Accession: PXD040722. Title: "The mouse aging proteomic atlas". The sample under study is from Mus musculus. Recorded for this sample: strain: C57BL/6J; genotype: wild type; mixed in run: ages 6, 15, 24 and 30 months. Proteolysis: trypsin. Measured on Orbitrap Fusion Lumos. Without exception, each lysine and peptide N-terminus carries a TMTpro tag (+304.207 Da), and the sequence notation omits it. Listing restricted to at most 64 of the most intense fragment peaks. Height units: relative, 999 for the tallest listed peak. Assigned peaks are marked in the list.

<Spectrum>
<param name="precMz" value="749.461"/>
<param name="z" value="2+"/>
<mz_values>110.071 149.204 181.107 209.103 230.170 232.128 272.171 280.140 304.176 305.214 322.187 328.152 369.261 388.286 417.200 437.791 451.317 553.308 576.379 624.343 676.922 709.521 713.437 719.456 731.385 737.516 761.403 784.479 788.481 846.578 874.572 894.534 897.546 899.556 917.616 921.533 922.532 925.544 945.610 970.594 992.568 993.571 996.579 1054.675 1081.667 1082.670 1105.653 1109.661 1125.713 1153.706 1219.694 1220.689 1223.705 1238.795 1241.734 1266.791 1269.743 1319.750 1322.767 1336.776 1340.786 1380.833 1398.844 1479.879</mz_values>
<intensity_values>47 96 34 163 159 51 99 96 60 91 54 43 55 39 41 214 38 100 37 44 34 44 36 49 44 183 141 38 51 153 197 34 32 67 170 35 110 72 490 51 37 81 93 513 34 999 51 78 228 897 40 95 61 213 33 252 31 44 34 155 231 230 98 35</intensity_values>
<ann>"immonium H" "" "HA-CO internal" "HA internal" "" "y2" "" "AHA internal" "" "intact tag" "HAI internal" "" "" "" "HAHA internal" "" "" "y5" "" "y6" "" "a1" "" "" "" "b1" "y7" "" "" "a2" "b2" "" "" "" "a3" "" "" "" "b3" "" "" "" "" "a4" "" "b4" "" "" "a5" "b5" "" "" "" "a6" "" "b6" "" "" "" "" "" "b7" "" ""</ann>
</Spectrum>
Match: KHAHAINV
Estimated confidence: near certain
Also possible: none in contention
Share of listed intensity explained: 67%; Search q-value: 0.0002; Taxon: Mus musculus; Neutral mass: 1496.907 Da; Order taken from the database: none